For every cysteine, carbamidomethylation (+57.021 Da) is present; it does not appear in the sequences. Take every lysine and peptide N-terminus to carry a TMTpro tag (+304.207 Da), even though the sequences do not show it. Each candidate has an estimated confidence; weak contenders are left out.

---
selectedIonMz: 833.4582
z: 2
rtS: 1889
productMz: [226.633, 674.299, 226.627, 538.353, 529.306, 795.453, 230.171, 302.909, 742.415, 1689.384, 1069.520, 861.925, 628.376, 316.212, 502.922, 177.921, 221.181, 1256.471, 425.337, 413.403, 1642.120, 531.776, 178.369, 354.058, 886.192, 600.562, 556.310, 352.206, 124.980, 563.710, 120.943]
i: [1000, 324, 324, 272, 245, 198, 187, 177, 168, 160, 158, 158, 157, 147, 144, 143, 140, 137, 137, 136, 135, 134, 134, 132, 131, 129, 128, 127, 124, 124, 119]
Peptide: SHVNEAGESK (confidence 99%)
Mods: only the fixed ones; Precursor error: +2.4 ppm; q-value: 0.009; Protein match: T-complex 11 like 1 (Tcp11l1, A0A8I5ZPS2); Protein positions: 8-17; Protein's organism: Rattus norvegicus; Neutral mass: 1664.902 Da; Order taken from the database: S1-H2, A6-E8, S9-K10
Identified fragments: 529.306 [b2], 538.353 [y2], 628.376 [b3], 742.415 [b4], 795.453 [y5]

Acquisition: In terms of species, the sample is from Rattus norvegicus. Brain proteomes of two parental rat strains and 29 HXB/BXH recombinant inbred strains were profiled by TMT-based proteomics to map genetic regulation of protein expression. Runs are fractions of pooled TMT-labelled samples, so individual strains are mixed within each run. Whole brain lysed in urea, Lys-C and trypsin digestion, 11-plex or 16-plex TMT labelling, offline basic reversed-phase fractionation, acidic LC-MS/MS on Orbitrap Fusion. Experimental condition: material: whole brain. Digestion: trypsin. Spectra from Orbitrap Fusion, fragmentation method HCD.